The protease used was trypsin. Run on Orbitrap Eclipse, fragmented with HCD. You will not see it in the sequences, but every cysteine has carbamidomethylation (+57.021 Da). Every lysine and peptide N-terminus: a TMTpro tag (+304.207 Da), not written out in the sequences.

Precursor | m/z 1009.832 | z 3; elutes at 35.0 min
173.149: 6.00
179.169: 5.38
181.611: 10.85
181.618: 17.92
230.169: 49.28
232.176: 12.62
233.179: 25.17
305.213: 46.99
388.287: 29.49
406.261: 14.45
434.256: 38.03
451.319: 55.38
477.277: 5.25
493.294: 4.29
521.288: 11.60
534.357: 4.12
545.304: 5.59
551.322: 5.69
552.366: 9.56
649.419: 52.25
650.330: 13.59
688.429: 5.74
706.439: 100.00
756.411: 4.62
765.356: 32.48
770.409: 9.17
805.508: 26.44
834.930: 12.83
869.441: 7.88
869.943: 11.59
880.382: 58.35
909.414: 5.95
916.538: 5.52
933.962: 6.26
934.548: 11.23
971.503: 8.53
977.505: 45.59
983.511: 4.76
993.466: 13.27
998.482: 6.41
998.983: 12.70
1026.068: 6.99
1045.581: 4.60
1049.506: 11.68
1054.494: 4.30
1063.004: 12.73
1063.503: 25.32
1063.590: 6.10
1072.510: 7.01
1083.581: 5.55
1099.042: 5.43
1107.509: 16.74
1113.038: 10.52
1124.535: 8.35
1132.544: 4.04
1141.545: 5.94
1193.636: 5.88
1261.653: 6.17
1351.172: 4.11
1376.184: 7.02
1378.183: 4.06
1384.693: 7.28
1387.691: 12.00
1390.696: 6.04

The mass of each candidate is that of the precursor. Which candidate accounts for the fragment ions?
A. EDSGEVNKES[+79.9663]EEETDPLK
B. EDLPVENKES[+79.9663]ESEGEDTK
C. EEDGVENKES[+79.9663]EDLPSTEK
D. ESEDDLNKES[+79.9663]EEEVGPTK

D, which is ESEDDLNKES[+79.9663]EEEVGPTK.

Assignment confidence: 0.99
Fragment annotation: 706.439 is y4, 880.382 is b5, 451.319 is y1, 649.419 is y3, 305.213 is whole tag, 434.256 is b1, 765.356 is b4, 805.508 is y5, 1063.503 is b13-H3PO4 2+ isotope, 1107.509 is b7, 406.261 is a1, 650.330 is b3, 993.466 is b6, 834.930 is b9 2+, 1063.004 is b13-H3PO4 2+, 998.983 is b12-H3PO4 2+ isotope, 521.288 is b2, 869.943 is b10-H3PO4 2+ isotope, 934.548 is y6, 552.366 is y2, 770.409 is b8 2+, 869.441 is b10-H3PO4 2+, 998.482 is b12-H3PO4 2+, 933.962 is b11-H3PO4 2+, 1261.653 is y9-H3PO4, 1063.590 is y7, 1390.696 is y10-H3PO4, 688.429 is y4-H2O, 916.538 is y6-H2O, 1045.581 is y7-H2O, 493.294 is a2, 534.357 is y2-H2O